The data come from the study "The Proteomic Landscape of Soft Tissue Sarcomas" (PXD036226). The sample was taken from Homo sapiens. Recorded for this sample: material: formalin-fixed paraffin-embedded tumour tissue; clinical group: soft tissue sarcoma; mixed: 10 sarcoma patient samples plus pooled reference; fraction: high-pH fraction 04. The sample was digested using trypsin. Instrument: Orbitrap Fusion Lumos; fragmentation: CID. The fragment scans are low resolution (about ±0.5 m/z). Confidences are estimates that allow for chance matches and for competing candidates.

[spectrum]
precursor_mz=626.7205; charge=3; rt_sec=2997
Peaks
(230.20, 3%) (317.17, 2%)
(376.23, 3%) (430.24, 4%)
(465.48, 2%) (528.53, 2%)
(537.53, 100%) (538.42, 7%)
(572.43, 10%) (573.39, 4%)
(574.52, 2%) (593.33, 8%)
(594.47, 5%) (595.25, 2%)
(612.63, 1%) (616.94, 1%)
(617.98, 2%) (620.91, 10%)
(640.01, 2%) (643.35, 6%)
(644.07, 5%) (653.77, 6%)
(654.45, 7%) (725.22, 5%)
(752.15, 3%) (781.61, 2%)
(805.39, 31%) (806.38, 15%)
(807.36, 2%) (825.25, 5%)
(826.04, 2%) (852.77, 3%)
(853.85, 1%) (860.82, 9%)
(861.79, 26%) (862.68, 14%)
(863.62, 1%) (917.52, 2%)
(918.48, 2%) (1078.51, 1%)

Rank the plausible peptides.
(+229.16)-SLYPDGSK(+229.16)PVK(+229.16)
Posterior probability: 99%
Other candidates: nothing close

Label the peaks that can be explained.
376.23 -> y1 | 572.43 -> y3 | 537.53 -> y6++ | 643.35 -> y8++ | 781.61 -> y10++ | 317.17 -> b1 | 430.24 -> b2 | 593.33 -> b3 | 805.39 -> b5 | 653.77 -> b8++ | 752.15 -> b10++ | 620.91 -> prec-H2O+++ | 573.39 -> y3 iso1 | 806.38 -> b5 iso1